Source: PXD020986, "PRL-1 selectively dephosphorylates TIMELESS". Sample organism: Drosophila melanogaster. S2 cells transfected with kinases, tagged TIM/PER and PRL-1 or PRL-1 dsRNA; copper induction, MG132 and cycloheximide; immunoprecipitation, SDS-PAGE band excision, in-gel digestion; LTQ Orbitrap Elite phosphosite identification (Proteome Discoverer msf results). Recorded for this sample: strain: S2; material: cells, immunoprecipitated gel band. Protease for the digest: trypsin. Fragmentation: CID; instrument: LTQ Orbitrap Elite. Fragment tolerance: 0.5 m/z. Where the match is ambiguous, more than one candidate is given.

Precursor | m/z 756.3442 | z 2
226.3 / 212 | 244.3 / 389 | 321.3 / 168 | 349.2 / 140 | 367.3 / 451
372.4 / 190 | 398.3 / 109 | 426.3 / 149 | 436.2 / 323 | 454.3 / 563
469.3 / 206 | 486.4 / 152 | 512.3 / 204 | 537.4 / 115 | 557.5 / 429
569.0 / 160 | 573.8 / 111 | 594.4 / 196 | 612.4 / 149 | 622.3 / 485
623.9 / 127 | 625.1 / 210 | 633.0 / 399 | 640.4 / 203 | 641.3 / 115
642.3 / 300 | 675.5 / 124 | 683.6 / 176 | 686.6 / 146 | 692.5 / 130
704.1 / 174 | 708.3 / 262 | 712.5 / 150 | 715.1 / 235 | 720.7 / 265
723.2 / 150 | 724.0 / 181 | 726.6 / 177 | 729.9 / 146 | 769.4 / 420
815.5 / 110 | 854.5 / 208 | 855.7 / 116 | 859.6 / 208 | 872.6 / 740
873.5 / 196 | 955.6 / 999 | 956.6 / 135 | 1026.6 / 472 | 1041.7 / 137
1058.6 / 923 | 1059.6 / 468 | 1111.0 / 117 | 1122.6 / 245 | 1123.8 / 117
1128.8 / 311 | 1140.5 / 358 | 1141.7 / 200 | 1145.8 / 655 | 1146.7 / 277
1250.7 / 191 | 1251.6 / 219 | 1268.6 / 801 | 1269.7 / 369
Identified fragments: {"y2": 244.3, "y3": 372.4, "y4": 486.4, "y5": 557.5, "y6": 686.6, "y8": 872.6, "y9": 1058.6, "y10": 1145.8, "y11^2": 642.3, "b4": 367.3, "b5": 454.3, "b6": 640.4, "b7": 769.4, "b9": 955.6, "b10": 1026.6, "b11": 1140.5, "b12": 1268.6, "b13^2": 683.6, "y2-18": 226.3, "y4-17": 469.3, "y8-18": 854.5, "y9-17": 1041.7, "b4-18": 349.2, "b5-18": 436.2, "b6-18": 622.3, "b11-18": 1122.6, "b12-18": 1250.7, "b12-17": 1251.6, "a5": 426.3, "a6": 612.4, "y8-18 isotope": 855.7, "y8 isotope": 873.5, "b9 isotope": 956.6, "y9 isotope": 1059.6, "b11-18 isotope": 1123.8, "b11 isotope": 1141.7, "y10 isotope": 1146.7, "b12 isotope": 1269.7}
Likeliest peptide: (fo)-GGSHSWEGEANKPK
Confidence in the match: high, 85%
Alternative assignments: something else, very low, 15%
Modifications: formylation on the N-terminus
Chemical formula: C64H94N20O23
Mass error: -4.1 ppm
Share of listed intensity explained: 74%
Bonds covered: 11 of 13
Stretches of unproven order: G1-S3